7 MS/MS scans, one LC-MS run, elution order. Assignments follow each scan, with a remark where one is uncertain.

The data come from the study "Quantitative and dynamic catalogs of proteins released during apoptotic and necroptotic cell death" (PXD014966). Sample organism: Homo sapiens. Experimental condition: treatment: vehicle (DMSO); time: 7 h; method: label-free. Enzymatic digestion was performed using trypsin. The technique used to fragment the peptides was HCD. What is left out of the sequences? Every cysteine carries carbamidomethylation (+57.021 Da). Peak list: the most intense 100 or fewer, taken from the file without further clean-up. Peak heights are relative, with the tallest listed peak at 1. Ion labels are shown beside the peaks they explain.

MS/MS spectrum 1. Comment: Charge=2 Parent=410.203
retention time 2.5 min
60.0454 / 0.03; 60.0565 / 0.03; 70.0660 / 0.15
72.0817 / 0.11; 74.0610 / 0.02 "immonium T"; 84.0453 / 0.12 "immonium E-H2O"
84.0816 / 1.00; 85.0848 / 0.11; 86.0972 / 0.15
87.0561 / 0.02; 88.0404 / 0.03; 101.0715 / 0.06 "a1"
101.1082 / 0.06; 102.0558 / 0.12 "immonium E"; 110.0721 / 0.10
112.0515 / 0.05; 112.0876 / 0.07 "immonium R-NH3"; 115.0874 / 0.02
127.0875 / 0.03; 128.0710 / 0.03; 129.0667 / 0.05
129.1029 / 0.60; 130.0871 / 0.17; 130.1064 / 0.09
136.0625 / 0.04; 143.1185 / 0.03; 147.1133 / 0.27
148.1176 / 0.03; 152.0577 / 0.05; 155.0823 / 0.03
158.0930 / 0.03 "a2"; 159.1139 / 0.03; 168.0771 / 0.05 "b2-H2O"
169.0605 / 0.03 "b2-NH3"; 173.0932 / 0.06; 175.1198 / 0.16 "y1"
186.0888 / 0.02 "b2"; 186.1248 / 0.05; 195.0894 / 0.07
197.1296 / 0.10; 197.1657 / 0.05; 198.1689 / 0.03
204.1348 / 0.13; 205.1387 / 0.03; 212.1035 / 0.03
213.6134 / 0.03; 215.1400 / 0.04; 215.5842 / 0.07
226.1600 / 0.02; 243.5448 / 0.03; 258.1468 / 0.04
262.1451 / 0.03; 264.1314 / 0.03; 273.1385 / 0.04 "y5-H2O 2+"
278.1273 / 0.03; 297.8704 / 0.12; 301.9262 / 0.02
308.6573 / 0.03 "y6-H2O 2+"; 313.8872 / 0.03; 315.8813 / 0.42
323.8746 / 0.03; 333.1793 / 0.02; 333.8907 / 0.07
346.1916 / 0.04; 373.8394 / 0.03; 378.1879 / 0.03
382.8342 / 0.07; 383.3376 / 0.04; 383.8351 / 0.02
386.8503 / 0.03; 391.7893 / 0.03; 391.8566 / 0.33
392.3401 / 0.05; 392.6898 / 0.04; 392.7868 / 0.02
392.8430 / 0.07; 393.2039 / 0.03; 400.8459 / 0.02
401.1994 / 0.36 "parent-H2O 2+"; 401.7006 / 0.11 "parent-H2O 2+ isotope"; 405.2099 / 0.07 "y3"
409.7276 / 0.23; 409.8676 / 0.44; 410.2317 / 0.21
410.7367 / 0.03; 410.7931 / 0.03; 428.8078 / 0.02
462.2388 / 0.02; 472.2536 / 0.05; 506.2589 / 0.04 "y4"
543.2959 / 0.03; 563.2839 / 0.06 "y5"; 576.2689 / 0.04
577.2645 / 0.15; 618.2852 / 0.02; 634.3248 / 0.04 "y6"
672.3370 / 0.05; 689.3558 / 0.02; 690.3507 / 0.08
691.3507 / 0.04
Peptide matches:
1) QGAGTTER (prob. 0.90)
Modified residues: none; Order not fixed by the main ion series: Q1-G2, T6-E7

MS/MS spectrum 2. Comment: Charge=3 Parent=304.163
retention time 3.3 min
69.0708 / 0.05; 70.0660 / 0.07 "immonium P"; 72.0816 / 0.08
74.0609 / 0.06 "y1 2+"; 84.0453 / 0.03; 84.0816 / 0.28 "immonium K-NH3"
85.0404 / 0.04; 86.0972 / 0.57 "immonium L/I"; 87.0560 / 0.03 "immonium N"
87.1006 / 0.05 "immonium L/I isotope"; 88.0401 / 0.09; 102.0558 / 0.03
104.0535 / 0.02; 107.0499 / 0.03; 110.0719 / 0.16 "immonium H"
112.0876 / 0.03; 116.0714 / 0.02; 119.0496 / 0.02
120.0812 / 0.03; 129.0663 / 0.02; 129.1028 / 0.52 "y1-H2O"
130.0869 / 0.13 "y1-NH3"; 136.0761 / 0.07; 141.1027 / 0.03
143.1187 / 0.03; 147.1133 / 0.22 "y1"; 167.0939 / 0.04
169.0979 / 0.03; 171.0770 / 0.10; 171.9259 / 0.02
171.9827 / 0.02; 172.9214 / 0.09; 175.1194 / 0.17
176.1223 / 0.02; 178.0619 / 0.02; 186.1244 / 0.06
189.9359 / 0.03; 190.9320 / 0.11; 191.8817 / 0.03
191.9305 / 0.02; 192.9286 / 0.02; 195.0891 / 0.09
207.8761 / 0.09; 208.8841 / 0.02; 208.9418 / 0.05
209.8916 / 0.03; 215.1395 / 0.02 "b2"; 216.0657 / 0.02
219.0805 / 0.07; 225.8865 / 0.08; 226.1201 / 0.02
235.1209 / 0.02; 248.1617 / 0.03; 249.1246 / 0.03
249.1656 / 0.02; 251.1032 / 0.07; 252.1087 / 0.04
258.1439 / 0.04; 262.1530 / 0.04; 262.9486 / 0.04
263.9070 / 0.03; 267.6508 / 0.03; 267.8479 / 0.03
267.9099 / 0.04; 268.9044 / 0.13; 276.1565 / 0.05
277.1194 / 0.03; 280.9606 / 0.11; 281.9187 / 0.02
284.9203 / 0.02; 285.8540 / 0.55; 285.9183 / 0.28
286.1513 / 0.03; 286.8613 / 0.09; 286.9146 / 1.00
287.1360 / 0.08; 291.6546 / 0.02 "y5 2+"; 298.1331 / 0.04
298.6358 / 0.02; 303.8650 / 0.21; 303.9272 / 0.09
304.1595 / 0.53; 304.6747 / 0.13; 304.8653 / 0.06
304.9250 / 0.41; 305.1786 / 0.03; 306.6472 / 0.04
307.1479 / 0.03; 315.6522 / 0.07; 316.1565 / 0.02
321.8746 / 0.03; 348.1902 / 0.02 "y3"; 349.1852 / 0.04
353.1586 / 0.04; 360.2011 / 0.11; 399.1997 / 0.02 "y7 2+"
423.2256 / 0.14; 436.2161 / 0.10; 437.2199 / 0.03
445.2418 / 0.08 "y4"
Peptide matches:
1) ITNHPSNK (prob. 0.99)
Modified residues: none; Order not fixed by the main ion series: S6-N7

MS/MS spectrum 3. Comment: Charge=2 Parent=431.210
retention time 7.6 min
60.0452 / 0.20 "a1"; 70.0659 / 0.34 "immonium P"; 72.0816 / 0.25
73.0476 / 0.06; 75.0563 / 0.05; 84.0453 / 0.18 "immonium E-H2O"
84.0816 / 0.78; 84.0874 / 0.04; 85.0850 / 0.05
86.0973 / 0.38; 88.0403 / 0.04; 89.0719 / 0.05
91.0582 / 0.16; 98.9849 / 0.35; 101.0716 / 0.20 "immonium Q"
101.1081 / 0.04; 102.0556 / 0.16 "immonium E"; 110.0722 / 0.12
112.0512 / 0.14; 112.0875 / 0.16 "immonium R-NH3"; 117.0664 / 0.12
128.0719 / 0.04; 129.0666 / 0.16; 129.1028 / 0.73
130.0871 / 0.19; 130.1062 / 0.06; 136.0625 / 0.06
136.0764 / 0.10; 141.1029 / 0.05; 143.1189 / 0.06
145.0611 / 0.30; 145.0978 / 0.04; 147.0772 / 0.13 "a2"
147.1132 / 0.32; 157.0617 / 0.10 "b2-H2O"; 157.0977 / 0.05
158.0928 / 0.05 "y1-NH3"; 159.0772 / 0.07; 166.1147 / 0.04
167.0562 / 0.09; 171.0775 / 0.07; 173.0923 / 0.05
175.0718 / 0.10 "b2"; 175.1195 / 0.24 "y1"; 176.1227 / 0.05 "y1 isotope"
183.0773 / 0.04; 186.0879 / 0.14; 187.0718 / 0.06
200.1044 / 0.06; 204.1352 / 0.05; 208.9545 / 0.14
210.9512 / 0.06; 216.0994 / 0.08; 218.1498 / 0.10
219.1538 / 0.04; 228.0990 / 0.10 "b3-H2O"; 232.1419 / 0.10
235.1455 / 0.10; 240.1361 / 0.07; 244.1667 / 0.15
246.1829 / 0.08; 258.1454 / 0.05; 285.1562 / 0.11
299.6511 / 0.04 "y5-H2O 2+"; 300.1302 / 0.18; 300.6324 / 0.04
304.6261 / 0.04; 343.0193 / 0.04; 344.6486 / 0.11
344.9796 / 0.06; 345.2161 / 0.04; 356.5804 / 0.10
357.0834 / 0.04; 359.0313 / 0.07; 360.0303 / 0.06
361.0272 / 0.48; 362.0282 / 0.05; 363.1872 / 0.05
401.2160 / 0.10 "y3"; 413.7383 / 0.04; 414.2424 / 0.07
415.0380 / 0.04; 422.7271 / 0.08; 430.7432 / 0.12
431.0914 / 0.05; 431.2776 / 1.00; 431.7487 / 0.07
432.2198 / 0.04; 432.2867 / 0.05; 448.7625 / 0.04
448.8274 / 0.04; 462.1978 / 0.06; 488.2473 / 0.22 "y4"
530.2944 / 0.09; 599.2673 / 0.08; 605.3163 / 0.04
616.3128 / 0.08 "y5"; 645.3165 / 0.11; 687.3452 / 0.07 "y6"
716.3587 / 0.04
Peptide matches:
1) SSAQSPER (prob. 0.85)
2) SGADGQTPK via the M+1 peak (prob. 0.05)
Different peptides fit this precursor.
Modified residues: none; Order not fixed by the main ion series: P6-E7

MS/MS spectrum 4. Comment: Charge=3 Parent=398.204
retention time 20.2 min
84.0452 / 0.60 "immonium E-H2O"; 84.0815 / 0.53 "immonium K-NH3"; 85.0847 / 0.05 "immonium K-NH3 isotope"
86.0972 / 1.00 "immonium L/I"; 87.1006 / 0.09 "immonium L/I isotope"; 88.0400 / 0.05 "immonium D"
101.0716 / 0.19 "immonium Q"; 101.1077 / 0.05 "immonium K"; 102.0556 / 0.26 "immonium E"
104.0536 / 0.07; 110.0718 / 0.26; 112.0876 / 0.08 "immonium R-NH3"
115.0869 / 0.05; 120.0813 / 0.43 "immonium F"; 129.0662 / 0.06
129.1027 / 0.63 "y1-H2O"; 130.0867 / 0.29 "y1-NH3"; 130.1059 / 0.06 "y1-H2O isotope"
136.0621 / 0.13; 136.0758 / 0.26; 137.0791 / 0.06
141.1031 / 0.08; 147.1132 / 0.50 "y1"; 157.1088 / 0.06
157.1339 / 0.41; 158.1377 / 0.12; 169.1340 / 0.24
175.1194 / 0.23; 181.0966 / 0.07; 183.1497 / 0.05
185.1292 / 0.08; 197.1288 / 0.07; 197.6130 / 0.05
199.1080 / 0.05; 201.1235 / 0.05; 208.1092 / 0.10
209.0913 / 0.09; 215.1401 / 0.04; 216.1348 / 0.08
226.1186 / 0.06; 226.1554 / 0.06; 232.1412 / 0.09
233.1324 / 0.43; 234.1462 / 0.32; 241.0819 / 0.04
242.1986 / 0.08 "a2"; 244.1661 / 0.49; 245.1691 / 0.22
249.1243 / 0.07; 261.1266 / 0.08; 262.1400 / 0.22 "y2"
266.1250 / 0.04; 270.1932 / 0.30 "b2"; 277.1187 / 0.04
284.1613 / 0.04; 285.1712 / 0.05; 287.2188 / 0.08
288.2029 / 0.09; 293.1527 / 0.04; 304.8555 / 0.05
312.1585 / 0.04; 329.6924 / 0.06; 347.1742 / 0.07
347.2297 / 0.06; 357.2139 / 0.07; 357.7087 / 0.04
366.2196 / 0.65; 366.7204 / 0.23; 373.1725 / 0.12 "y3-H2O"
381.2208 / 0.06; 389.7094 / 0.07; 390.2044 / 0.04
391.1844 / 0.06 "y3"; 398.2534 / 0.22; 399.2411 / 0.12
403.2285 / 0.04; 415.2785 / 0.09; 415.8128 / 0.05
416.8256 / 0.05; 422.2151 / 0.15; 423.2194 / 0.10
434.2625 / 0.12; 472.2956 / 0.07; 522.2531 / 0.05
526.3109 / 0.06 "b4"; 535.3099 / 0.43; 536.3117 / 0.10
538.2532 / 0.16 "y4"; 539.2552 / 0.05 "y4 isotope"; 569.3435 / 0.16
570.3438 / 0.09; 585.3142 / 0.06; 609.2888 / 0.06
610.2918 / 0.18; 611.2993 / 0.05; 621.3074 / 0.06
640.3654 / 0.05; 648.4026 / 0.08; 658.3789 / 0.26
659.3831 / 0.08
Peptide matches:
1) RLQQEFEDK (prob. 0.99)
Modified residues: none; Order not fixed by the main ion series: R1-L2

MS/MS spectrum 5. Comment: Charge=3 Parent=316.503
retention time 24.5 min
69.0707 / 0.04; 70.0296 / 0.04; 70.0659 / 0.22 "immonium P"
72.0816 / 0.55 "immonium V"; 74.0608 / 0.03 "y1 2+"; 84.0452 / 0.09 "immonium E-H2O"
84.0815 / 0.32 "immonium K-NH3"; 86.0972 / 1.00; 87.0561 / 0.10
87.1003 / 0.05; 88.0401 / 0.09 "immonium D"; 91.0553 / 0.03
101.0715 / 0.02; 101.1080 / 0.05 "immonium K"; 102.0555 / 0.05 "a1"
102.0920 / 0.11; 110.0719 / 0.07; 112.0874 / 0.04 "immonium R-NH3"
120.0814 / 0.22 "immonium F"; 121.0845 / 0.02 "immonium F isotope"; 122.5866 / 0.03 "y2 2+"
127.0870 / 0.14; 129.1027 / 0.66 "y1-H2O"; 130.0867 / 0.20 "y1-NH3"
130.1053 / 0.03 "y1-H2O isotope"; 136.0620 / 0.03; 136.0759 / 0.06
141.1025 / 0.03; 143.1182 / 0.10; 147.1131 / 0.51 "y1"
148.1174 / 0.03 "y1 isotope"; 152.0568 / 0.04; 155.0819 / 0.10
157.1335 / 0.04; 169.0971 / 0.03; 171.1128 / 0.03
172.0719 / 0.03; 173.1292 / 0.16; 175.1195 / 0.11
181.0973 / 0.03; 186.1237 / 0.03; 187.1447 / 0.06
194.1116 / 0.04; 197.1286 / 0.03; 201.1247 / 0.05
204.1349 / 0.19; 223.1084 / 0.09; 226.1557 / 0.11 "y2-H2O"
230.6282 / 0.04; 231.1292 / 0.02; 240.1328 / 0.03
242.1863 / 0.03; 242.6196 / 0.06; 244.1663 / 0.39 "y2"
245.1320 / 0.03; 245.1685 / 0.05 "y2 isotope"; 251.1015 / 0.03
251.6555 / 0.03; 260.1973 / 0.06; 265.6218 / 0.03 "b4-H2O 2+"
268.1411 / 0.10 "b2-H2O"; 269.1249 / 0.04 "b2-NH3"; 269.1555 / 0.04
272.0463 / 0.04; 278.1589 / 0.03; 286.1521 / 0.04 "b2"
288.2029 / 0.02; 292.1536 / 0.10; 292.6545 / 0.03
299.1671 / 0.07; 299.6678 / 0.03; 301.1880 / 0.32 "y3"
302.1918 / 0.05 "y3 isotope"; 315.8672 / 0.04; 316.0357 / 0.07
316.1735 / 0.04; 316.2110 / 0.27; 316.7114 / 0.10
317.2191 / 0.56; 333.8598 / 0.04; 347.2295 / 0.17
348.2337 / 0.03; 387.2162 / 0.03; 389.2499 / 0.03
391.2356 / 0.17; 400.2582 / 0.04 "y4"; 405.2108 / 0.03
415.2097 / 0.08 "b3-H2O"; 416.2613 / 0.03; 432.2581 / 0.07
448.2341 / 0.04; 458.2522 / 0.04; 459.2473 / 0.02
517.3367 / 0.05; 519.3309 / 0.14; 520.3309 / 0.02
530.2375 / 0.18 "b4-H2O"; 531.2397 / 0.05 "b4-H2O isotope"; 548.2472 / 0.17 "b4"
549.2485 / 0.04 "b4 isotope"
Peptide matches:
1) ERFDVGPK (prob. 0.99)
Modified residues: none; Order not fixed by the main ion series: E1-R2, F3-D4

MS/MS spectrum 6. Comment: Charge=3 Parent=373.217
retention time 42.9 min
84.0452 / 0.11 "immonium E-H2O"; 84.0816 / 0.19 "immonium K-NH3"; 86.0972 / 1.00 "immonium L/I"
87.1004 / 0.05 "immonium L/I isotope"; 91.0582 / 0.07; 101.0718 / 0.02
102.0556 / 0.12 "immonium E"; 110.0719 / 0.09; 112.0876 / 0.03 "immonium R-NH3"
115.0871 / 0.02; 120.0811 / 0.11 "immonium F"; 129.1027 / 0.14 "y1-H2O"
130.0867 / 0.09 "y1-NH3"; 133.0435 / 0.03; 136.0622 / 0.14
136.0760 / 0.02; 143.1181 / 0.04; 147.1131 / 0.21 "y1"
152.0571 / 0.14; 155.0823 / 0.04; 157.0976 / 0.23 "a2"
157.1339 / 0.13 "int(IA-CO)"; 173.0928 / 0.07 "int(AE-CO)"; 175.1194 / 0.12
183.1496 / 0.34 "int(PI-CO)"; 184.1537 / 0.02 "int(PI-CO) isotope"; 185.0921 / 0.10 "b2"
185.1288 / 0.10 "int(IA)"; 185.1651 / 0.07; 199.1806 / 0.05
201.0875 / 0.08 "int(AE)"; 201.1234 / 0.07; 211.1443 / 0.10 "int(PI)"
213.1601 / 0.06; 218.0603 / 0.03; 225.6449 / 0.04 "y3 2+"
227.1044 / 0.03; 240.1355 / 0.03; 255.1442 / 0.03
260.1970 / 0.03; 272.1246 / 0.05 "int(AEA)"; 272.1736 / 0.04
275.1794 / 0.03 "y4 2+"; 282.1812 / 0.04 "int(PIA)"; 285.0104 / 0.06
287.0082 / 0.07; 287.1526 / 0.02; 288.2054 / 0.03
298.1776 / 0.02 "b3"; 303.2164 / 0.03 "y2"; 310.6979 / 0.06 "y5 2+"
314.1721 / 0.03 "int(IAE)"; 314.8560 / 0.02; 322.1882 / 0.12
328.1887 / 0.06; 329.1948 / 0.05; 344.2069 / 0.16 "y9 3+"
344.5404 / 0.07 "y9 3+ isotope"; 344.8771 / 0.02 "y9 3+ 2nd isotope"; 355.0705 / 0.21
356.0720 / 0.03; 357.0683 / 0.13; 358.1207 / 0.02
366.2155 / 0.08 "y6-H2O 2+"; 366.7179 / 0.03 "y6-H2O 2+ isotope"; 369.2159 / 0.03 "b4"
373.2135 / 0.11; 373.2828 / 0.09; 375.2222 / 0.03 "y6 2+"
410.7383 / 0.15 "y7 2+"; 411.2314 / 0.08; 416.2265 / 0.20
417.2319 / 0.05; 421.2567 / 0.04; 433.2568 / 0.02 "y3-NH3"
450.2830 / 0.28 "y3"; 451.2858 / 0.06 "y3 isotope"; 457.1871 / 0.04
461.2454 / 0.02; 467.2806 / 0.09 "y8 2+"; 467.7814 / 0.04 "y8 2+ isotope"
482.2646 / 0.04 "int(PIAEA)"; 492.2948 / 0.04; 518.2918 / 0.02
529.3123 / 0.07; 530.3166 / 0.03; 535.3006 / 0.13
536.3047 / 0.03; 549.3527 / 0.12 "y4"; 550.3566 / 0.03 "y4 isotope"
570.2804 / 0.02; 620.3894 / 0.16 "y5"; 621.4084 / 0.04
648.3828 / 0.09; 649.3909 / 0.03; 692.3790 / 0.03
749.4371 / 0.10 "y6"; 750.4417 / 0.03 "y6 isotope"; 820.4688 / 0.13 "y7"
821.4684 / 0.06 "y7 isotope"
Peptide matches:
1) SPIAEAVFRK (prob. 0.99)
Modified residues: none; Order not fixed by the main ion series: none

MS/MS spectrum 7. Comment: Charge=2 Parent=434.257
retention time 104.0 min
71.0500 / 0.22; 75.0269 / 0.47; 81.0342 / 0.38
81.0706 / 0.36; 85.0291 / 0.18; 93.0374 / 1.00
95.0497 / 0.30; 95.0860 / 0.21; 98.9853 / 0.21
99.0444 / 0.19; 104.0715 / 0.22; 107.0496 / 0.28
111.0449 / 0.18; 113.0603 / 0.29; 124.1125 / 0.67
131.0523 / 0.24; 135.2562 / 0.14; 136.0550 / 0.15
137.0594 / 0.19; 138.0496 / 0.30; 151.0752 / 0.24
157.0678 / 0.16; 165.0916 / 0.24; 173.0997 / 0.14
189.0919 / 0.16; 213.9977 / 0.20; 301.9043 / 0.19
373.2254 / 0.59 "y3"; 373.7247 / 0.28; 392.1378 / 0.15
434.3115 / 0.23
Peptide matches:
1) GVPIQTPR (prob. 0.60)
2) something else (prob. 0.40)